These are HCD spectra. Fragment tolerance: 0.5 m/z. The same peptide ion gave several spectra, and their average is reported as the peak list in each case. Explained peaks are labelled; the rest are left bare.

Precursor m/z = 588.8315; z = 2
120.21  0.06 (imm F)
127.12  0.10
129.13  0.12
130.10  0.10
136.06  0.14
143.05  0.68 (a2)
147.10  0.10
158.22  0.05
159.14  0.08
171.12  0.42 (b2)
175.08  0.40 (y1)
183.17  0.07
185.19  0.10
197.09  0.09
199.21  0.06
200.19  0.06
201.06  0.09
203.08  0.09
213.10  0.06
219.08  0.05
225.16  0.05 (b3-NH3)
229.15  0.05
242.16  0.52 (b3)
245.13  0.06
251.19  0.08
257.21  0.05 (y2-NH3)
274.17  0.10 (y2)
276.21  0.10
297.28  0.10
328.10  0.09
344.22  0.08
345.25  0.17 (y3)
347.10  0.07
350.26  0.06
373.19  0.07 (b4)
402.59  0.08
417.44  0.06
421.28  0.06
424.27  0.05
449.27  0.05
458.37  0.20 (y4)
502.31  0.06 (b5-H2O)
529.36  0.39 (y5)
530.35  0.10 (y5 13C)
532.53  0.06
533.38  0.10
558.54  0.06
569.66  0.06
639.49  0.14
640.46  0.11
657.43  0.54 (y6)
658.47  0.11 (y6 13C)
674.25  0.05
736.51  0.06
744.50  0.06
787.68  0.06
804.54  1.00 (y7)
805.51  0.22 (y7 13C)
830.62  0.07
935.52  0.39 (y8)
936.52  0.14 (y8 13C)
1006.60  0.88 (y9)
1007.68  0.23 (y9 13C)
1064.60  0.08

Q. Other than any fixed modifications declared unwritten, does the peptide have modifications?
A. No modifications to list.

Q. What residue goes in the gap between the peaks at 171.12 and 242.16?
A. The residue mass of alanine (A) is 71.04, which matches the gap of 71.04.

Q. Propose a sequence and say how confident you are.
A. AVAMFQALAVR [very high]

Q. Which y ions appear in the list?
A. y1, y2, y3, y4, y5, y6, y7, y8 and y9.